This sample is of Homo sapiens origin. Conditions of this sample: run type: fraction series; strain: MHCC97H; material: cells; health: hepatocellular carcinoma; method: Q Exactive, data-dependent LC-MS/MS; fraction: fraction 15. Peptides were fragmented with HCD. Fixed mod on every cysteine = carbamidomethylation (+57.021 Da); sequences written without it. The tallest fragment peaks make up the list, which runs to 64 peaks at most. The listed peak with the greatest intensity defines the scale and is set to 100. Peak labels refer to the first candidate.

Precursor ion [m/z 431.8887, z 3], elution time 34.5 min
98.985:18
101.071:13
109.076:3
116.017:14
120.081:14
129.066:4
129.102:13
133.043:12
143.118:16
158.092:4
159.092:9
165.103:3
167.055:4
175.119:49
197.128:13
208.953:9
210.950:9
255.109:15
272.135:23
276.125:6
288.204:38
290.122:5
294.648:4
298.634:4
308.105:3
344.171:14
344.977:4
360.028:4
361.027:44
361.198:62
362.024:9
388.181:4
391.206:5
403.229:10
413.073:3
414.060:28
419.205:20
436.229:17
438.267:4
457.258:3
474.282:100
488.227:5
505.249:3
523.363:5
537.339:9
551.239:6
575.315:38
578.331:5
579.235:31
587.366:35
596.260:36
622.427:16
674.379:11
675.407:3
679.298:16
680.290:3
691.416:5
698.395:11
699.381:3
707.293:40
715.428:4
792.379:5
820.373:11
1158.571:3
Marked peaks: 175.119 y(1) +R, 361.198 y(2) +W, 474.282 y(3) +L, 587.366 y(4) +L, 715.428 y(5) +Q, 272.135 b(2) +DR, 419.205 b(3) +F, 579.235 b(4) +C, 290.122 b(4)(2+), 707.293 b(5) +Q, 820.373 b(6) +L, 158.092 y(1)-NH3, 344.171 y(2)-NH3, 457.258 y(3)-NH3, 698.395 y(5)-NH3, 255.109 b(2)-NH3, 391.206 a(3), 551.239 a(4), 679.298 a(5), 792.379 a(6), 308.105 int. FC, 101.071 imm(Q), 120.081 imm(F), 133.043 imm(C(cam)), 159.092 imm(W)
Top candidate: DRFCQLLWR
Est. probability: 99%
Mass error: -0.4 ppm; Explained intensity: 54%; Bond coverage: 7 of 8; Source protein: Eukaryotic translation initiation factor 3 subunit B (EIF3B, P55884); Position in protein: 697-705; Organism: Homo sapiens; Measured neutral mass: 1292.644 Da